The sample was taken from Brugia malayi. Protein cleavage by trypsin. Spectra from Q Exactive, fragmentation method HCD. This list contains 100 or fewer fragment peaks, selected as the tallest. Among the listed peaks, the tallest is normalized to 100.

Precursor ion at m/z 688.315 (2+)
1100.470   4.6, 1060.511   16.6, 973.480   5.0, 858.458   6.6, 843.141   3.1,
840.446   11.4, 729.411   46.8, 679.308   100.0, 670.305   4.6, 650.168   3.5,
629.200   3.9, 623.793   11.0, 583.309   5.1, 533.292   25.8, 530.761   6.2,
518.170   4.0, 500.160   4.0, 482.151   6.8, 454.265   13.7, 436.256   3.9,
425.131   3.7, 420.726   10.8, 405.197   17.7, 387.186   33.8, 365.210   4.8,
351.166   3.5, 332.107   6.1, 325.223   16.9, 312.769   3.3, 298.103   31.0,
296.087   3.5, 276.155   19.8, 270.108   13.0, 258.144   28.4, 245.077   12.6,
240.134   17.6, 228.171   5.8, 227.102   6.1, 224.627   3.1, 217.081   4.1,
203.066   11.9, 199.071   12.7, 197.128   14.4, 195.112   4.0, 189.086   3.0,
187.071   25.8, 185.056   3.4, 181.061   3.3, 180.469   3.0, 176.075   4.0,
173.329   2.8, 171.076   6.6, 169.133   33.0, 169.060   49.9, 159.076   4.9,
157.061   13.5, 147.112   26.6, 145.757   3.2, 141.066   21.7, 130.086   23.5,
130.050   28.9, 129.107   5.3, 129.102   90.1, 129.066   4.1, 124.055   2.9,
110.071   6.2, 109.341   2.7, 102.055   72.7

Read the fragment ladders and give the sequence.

The precursor, m/z 688.315 with charge state 2+, has neutral mass 1374.615 Da.

For the y series, read from the C-terminus and start from water plus a proton (19.018):
y1 147.112: +128.094 = K
y2 276.155: +129.043 = E
y3 405.197: +129.042 = E
y4 533.292: +128.095 = K
y6 729.411: +196.119 = possibly P + V (order not shown)
y7 858.458: +129.047 = E
y8 973.480: +115.022 = D
y9 1060.511: +87.031 = S
Intact peptide (MH+) less the final y ion: 315.11 = possibly E + W (order not shown)

We read the b series from the N-terminus, starting from a proton (1.007):
b ion 187.071: +186.064 = possibly W, or A + D, or E + G (order not shown)
b ion 518.170: +331.099 = an unread stretch
b ion 1100.470: +582.300 = an unread stretch
Last b ion to MH+ minus water: 257.14 = possibly E + K, or R + T (order not shown)

b 187.071 plus y 1060.511 differs from the neutral mass plus two protons by 129.05 = E

From these steps alone: <186.064>ESDE<196.119>KEEK.

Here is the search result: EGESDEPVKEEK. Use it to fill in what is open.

Gap 186.064 -> EG (186.064)
Gap 196.119 -> PV (196.121)
Calculated mass 1374.615 Da; observed 1374.615 Da.

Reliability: 99%
Peak annotations: 679.308 prec-H2O++, 129.102 y1-H2O, 102.055 a1, 169.060 b2-H2O, 729.411 y6, 387.186 y3-H2O, 169.133 int. PV-CO, 298.103 b3-H2O, 258.144 y2-H2O, 147.112 y1, 533.292 y4, 187.071 b2, 130.086 y1-NH3, 276.155 y2, 405.197 y3, 325.223 int. PVK, 1060.511 y9, 197.128 int. PV, 454.265 int. EPVK, 199.071 int. ES-H2O, 245.077 int. DE, 203.066 int. SD, 840.446 y7-H2O, 623.793 y11++, 420.726 y7-H2O++, 858.458 y7, 530.761 y9++, 332.107 int. ESD, 227.102 int. EP, 228.171 int. VK, 583.309 int. PVKEE, 973.480 y8, 159.076 a2, 365.210 y6++, 1100.470 b10, 217.081 int. ES, 500.160 b5-H2O, 518.170 b5, 629.200 b6-H2O, 185.056 int. SD-H2O, 189.086 int. ES-CO